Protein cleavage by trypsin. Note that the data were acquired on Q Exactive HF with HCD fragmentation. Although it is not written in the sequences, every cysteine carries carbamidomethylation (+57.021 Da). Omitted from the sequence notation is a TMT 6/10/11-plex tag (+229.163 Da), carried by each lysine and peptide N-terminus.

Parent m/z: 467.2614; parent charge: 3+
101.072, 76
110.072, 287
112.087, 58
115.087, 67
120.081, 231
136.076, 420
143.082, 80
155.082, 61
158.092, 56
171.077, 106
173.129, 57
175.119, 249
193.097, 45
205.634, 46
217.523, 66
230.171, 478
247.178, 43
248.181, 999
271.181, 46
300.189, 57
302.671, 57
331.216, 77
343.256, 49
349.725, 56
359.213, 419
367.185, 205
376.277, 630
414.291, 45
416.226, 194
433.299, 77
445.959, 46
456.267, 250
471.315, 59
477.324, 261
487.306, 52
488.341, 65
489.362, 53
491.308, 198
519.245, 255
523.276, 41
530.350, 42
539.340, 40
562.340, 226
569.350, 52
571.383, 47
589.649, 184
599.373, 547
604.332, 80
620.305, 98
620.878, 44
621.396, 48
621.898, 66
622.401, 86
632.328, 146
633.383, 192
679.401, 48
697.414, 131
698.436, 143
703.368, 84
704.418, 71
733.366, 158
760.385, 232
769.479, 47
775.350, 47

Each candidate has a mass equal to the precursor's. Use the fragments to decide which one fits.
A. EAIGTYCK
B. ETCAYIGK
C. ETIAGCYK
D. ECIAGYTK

Option D.

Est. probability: 0.99
Matched peaks:
136.076: imm(Y)
230.171: whole tag
331.216: a_1
359.213: b_1
376.277: y_1
477.324: y_2
519.245: b_2
604.332: a_3
632.328: b_3
679.401: y_4-H2O
697.414: y_4
703.368: b_4
760.385: b_5
Likely interfering peptide: VIQQAAGEK, 3+, precursor 467.95. Ions: y_3 562.340, y_4 633.383, b_4 698.436, y_5 704.418, b_5 769.479